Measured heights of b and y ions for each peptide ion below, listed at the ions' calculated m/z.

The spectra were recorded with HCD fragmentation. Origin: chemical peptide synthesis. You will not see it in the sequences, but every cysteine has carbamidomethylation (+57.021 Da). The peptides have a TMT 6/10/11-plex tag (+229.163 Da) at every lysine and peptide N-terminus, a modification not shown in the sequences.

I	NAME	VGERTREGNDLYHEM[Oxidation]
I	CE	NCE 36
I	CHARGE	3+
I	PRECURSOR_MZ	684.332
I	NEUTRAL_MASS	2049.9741
               m/e  RelativeIntensity              label
--------------------------------------------------------
            166.05                  9                 y1
            295.10                  6                 y2
            329.24                  3                 b1
            336.21                  4              b4^2+
            432.15                 18                 y3
            464.78                  9              b6^2+
            515.30                  9                 b3
            529.30                  4              b7^2+
            557.81                  4              b8^2+
            595.22                  3                 y4
            614.83                  8              b9^2+
            672.35                100             b10^2+
            708.30                  8                 y5
            728.89                 25             b11^2+
            810.42                 56             b12^2+
            878.95                 10             b13^2+

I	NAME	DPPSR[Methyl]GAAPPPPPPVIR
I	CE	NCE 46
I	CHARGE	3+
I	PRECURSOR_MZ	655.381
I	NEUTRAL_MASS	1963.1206
               m/e  RelativeIntensity              label
--------------------------------------------------------
            175.12                 23                 y1
            288.20                  4                 y2
            291.19                  3              y5^2+
            339.72                  5              y6^2+
            345.20                 48                 b1
            388.24                  4              y7^2+
            398.73                  1              b5^2+
            427.24                  1              b6^2+
            436.77                  2              y8^2+
            442.25                  7                 b2
            462.76                  6              b7^2+
            498.28                100              b8^2+
            546.80                 16              b9^2+
            581.38                 11                 y5
            595.33                  7             b10^2+
            626.33                  3                 b4
            643.86                  2             b11^2+
            678.43                 15                 y6
            775.48                 17                 y7
            810.47                  7             y16^2+
            872.54                 11                 y8
            969.59                 10                 y9
            995.55                  1                 b8
           1040.63                  2                y10
           1168.68                  2                y12

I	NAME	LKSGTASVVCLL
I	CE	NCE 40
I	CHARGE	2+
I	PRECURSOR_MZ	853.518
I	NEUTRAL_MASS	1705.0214
               m/e  RelativeIntensity              label
--------------------------------------------------------
            132.10                  1                 y1
            245.19                  3                 y2
            343.25                  4                 b1
            508.83                 31              b6^2+
            552.34                100              b7^2+
            601.88                 32              b8^2+
            651.41                 11              b9^2+
            700.51                  5                 b2
            731.43                  1             b10^2+
            787.54                  2                 b3
            844.57                  2                 b4
            945.61                  4                 b5
           1016.65                  5                 b6
           1103.68                  9                 b7
           1202.75                  4                 b8
           1301.82                  1                 b9

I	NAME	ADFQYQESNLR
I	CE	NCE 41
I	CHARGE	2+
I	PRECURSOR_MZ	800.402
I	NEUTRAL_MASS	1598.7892
               m/e  RelativeIntensity              label
--------------------------------------------------------
            175.12                 56                 y1
            288.20                 12                 y2
            301.21                 24                 b1
            402.25                  7                 y3
            416.23                100                 b2
            455.22                  3              y7^2+
            489.28                 31                 y4
            563.30                 39                 b3
            618.32                  7                 y5
            691.36                 83                 b4
            746.38                  6                 y6
            854.42                 25                 b5
            909.44                 11                 y7
            982.48                 11                 b6
           1037.50                  5                 y8
           1111.53                  4                 b7
           1184.57                 30                 y9
           1198.56                  2                 b8
           1299.60                  6                y10
           1312.60                  2                 b9

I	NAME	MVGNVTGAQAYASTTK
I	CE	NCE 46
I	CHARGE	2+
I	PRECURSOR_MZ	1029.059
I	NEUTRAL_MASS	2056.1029
               m/e  RelativeIntensity              label
--------------------------------------------------------
            361.21                100                 b1
            376.28                 29                 y1
            460.28                 42                 b2
            477.32                 19                 y2
            517.30                 40                 b3
            578.37                 12                 y3
            631.34                 99                 b4
            665.40                 17                 y4
            730.41                 29                 b5
            736.44                 11                 y5
            831.46                 15                 b6
            888.48                 21                 b7
            899.50                  7                 y6
            959.52                 17                 b8
            970.54                  2                 y7
           1087.58                 11                 b9
           1098.60                  2                 y8
           1158.61                  4                b10
           1321.68                  1                b11

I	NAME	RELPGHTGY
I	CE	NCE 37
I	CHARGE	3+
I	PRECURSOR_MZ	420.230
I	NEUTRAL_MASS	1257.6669
               m/e  RelativeIntensity              label
--------------------------------------------------------
            182.08                 18                 y1
            193.64                  4              b1^2+
            239.10                 11                 y2
            258.16                 11              b2^2+
            314.70                 10              b3^2+
            363.23                 10              b4^2+
            386.27                  3                 b1
            391.74                100              b5^2+
            460.27                 18              b6^2+
            515.31                  4                 b2
            539.30                  2              b8^2+
            628.40                  6                 b3
            631.28                  1                 y6
            725.45                  3                 b4
            782.47                 23                 b5